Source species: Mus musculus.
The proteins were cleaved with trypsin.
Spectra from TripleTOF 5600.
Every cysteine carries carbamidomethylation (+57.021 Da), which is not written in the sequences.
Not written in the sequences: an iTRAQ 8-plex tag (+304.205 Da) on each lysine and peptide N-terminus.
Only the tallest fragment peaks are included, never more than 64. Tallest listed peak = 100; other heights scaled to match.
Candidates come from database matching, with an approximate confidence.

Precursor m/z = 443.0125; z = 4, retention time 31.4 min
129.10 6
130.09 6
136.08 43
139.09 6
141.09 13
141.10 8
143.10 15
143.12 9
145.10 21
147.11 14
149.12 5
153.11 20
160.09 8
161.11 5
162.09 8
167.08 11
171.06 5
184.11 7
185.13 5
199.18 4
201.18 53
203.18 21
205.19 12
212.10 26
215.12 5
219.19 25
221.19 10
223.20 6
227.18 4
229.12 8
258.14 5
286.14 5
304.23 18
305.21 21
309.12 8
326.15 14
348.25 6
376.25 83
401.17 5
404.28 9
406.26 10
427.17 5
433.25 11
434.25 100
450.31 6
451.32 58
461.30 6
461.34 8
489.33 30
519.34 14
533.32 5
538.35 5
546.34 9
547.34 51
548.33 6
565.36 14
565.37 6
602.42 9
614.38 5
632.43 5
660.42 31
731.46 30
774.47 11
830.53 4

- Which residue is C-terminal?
  K = lysine.

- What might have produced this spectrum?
  #1 ELLAVPNNYK [confident]

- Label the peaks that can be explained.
  Y immonium 136.08 | tag ion 305.21 | int PNN 326.15 | a1 406.26 | b1 434.25 | y1 451.32 | a2 519.34 | b2 547.34 | y2 614.38 | a3 632.43 | b3 660.42 | b4 731.46 | b5 830.53

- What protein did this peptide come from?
  Phosphoserine aminotransferase (Psat1, Q99K85), residues 62 to 71.

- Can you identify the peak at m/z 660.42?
  The signal at m/z 660.42 corresponds to b3, namely the first 3 residues (ELL), charge 1+.

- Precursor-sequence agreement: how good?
  Using the theoretical m/z of 443.0159, one obtains an error of -7.6 ppm.